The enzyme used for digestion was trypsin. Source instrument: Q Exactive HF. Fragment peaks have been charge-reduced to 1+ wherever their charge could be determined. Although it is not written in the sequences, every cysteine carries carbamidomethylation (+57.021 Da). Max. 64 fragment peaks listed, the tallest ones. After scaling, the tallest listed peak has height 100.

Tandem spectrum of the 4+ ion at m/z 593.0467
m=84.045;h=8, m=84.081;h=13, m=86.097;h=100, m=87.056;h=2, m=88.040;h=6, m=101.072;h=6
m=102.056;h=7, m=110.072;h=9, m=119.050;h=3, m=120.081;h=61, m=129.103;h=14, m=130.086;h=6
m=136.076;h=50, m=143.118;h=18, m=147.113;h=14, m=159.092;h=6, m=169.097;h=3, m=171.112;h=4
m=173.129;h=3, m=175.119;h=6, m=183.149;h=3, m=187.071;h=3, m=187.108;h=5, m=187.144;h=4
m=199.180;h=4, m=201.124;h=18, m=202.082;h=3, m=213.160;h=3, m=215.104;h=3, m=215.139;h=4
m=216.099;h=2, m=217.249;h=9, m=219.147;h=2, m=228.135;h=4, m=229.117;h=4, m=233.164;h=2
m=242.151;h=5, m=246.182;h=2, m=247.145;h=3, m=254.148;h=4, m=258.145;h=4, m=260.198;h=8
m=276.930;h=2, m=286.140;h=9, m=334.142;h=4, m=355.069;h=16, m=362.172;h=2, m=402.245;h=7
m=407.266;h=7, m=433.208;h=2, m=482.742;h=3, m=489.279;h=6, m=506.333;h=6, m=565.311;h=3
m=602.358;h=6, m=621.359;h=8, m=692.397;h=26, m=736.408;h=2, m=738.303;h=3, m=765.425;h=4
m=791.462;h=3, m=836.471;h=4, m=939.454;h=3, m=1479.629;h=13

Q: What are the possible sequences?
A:
- LQTHKDESYFDDVVADVFLK, probability 0.99

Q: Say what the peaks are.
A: 84.05 -> Imm-E-H2O; 84.08 -> Imm-K-NH3; 86.10 -> Imm-L/I; 88.04 -> Imm-D; 101.07 -> Imm-Q; 102.06 -> Imm-E; 110.07 -> Imm-H; 120.08 -> Imm-F; 129.10 -> y1-H2O; 130.09 -> y1-NH3; 136.08 -> Imm-Y; 143.12 -> internal VA-CO; 147.11 -> y1; 171.11 -> internal VA; 187.07 -> internal AD; 187.11 -> internal DV-CO; 215.10 -> internal DV; 219.15 -> internal VF-CO; 242.15 -> b2; 247.15 -> internal VF; 260.20 -> y2; 286.14 -> internal VAD; 362.17 -> internal DVF; 407.27 -> y3; 433.21 -> internal ADVF; 506.33 -> y4; 621.36 -> y5; 692.40 -> y6; 791.46 -> y7; 939.45 -> b8; 1479.63 -> b12

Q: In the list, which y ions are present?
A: y1, y2, y3, y4, y5, y6 and y7.

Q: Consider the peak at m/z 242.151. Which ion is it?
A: The ion b2 accounts for m/z 242.151: the first 2 residues (LQ), charge 1+.

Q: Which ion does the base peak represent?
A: The m/z 86.097 peak is Imm-L/I, meaning the immonium ion of leucine or isoleucine.

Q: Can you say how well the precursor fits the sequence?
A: Error -0.4 ppm vs. calculated m/z 593.0469.